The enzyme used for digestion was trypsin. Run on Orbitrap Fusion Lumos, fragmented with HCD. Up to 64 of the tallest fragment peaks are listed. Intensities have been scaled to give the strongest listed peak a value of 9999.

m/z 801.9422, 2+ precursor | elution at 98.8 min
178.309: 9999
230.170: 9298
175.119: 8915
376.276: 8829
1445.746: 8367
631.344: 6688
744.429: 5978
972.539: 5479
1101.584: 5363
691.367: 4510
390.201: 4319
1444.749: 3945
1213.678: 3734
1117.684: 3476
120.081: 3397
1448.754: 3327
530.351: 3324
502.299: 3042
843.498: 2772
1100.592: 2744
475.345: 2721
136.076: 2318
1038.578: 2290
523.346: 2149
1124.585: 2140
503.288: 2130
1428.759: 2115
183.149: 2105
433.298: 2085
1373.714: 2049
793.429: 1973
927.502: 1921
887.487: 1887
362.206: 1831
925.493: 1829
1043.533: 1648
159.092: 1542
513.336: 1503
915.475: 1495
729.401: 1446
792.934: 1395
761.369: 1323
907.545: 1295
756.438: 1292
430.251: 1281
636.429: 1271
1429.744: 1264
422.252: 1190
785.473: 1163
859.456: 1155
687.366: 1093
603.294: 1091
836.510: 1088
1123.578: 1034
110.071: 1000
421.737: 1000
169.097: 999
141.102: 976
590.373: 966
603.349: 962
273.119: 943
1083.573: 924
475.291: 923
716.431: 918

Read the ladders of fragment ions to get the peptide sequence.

In neutral form, the 2+ precursor at m/z 801.9422 has a mass of 1601.870 Da.

We read the y series from the C-terminus, starting from water plus a proton (19.018):
y1 175.119: +156.101 = R
y 502.299: +327.180 = unidentified residues
y 859.456: +357.157 = unidentified residues
y 1100.592: +241.136 = a gap, perhaps L/I + Q
y 1213.678: +113.086 = L/I
Subtract the last y ion from the whole peptide (MH+): 389.20 = C(+57.02) with the terminal +229.16

We read the b series from the N-terminus, starting from a proton (1.007):
b1 390.201: +389.194 = C(+57.02) with the terminal +229.16
b2 503.288: +113.087 = L/I
b3 631.344: +128.056 = Q
b4 744.429: +113.085 = L/I
b5 843.498: +99.069 = V
b6 972.539: +129.041 = E
b7 1101.584: +129.045 = E
b 1428.759: +327.175 = unidentified residues
Subtracting water and the last b ion from MH+: 156.11 = R

So far the sequence reads (tmt)-C(cam)LQLVEE[gap 327.175]R, with masses in place of the unread parts. L = Leu or Ile.

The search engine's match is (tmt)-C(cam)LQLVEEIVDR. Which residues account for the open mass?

- IVD: calculated 327.179, observed 327.175
Its calculated mass is 1601.865 Da, and the precursor gives 1601.870.

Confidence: 99%
Interpreted peaks:
175.119  y1
230.170  whole tag
273.119  y2-NH3
362.206  a1
390.201  b1
475.291  a2
502.299  y4
503.288  b2
603.349  a3
631.344  b3
716.431  a4
744.429  b4
792.934  p-H2O²⁺
793.429  p-NH3²⁺
843.498  b5
859.456  y7
972.539  b6
1083.573  b7-H2O
1100.592  y9
1101.584  b7
1213.678  y10
1428.759  b10